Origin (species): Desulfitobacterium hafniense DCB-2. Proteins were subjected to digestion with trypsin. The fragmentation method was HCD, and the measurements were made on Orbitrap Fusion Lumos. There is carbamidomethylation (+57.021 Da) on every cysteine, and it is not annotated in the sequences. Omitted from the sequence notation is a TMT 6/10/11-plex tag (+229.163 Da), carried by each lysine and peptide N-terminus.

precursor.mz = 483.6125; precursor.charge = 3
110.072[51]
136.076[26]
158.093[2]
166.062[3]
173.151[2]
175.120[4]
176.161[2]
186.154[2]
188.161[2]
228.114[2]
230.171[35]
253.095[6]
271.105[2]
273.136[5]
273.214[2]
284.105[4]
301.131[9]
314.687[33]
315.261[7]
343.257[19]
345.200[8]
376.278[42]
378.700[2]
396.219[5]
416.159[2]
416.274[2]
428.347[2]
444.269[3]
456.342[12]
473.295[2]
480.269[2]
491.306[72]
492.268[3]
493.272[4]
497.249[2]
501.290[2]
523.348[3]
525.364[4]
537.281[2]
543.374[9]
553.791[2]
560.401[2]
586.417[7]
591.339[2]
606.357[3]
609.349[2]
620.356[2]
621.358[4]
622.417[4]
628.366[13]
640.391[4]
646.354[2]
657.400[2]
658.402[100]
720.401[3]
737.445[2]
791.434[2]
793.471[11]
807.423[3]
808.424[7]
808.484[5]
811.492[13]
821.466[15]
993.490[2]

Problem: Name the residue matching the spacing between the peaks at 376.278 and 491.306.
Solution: Taking the difference yields 115.028, in agreement with aspartate (D), residue mass 115.027.

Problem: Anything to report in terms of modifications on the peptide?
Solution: No, none.

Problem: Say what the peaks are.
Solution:
| m/z | ion |
|---|---|
| 376.278 | y1 |
| 491.306 | y2 |
| 628.366 | y3 |
| 314.687 | y3 2+ |
| 791.434 | y4 |
| 396.219 | y4 2+ |
| 993.490 | y6 |
| 497.249 | y6 2+ |
| 553.791 | y7 2+ |
| 343.257 | b1 |
| 456.342 | b2 |
| 543.374 | b3 |
| 658.402 | b4 |
| 821.466 | b5 |
| 537.281 | b7 2+ |
| 473.295 | y2-H2O |
| 525.364 | b3-H2O |
| 640.391 | b4-H2O |
| 315.261 | a1 |
| 428.347 | a2 |
| 793.471 | a5 |
| 253.095 | HD internal |
| 273.136 | YH-CO internal |
| 301.131 | YH internal |
| 416.159 | DYH internal |
| 110.072 | immonium H |
| 136.076 | immonium Y |
| 230.171 | whole tag |

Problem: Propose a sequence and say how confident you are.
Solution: {"LLSDYHDK": 0.99}

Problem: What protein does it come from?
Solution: Filamentation induced by cAMP protein Fic (Dhaf_1819, B8FQH3), residues 139 to 146.

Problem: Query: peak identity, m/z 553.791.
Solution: The peak at m/z 553.791 is the ion y7 2+, which here means the last 7 residues (LSDYHDK), charge 2+.

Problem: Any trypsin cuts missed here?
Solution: Count: 0.

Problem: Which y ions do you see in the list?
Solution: y1, y2, y3, y4, y6 and y7.